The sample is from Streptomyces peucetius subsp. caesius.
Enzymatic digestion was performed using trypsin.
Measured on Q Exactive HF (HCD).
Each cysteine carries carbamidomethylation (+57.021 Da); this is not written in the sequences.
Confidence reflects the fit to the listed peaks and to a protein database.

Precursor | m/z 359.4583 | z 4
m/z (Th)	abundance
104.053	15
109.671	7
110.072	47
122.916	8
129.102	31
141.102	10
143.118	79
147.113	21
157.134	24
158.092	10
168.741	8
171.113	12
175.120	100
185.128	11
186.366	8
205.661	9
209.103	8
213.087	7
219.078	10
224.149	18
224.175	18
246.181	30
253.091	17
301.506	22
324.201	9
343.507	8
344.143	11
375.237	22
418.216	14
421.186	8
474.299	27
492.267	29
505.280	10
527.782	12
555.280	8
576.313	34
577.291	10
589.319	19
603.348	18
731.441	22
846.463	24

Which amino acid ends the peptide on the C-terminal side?
R (arginine).

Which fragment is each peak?
y1: 175.12
a2: 143.12
imm. H: 110.07
y10(2+): 576.31
y8(2+): 492.27
y4: 474.30
y7: 846.46
y6: 731.44
y3: 375.24
y5: 603.35
int. HD: 253.09
b2: 171.11
y9(2+): 527.78
y1-NH3: 158.09
int. PAHD: 421.19
int. AH: 209.10

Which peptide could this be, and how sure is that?
LGLPAHDKEVTVR - 99%

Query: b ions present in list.
b2.

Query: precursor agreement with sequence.
Calculated m/z 359.4570 implies an error of +3.5 ppm.

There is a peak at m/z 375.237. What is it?
At m/z 375.237 the ion is y3, which denotes the last 3 residues (TVR), charge 1+.